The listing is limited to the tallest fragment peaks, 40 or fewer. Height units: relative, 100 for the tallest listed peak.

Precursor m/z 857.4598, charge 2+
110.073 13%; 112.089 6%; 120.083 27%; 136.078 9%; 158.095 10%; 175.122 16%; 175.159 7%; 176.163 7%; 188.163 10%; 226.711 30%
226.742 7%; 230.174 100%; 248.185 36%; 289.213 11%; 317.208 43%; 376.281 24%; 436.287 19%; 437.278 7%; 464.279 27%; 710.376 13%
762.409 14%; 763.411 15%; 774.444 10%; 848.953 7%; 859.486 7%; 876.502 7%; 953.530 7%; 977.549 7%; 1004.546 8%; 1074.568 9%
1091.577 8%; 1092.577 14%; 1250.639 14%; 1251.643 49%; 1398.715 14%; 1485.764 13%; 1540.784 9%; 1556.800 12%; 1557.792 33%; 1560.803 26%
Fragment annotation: 175.122 y1; 710.376 y6; 1250.639 y11; 317.208 b1; 464.279 b2; 762.409 b5; 1004.546 b7; 1091.577 b8; 158.095 y1-NH3; 289.213 a1; 436.287 a2; 848.953 prec-NH3^2+; 112.089 immonium R-NH3; 120.083 immonium F; 230.174 intact tag
Ranking:
1. [TMT6plex]-SFPSNLESIMFGR, probability 0.99
Formula: C74[13C]4H121N18[15N]O22S
Mass error: +17.0 ppm
Explained intensity: 46%
Bond coverage: 6 of 12
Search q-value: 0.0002

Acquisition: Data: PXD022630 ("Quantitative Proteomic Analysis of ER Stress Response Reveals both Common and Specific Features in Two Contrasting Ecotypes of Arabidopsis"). Species sampled: Arabidopsis thaliana. The sample: material: whole seedlings. The proteins had been digested by trypsin. MS2 spectra: HCD, acquired on Q Exactive.